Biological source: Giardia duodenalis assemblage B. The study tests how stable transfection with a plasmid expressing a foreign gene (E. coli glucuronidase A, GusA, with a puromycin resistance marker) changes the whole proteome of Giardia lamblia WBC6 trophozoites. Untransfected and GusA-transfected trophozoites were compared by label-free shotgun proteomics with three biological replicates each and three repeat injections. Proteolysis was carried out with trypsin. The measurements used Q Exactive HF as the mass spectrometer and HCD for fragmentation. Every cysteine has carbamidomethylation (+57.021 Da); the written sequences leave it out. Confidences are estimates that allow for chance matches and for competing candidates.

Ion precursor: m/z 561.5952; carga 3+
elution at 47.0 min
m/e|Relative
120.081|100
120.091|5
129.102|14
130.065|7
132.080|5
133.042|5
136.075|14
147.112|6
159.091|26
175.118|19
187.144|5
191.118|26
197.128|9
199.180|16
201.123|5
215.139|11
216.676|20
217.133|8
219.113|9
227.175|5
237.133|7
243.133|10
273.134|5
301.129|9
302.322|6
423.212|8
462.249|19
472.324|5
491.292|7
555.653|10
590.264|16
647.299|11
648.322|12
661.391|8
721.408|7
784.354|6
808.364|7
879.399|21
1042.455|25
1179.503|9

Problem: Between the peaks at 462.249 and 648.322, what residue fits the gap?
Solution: Measured gap 186.073 versus residue mass 186.079: a match to tryptophan (W).

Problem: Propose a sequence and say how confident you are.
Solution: FAWVHYACWGVMR
Reliability: very strong

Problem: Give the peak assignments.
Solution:
175.12 → y1+ +R
462.25 → y4+ +GVM
648.32 → y5+ +W
808.36 → y6+ +C
879.40 → y7+ +A
1042.46 → y8+ +Y
1179.50 → y9+ +H
590.26 → y9++
219.11 → b2+ +FA
191.12 → a2+
237.13 → internal VH
273.13 → internal HY-CO
301.13 → internal HY
423.21 → internal WVH
120.08 → immonium F
133.04 → immonium C(cam)
136.08 → immonium Y
159.09 → immonium W

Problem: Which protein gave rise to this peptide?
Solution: Alpha-11 giardin (QR46_2509, A0A132NUX2), residues 266 to 278.

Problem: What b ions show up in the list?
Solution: b2.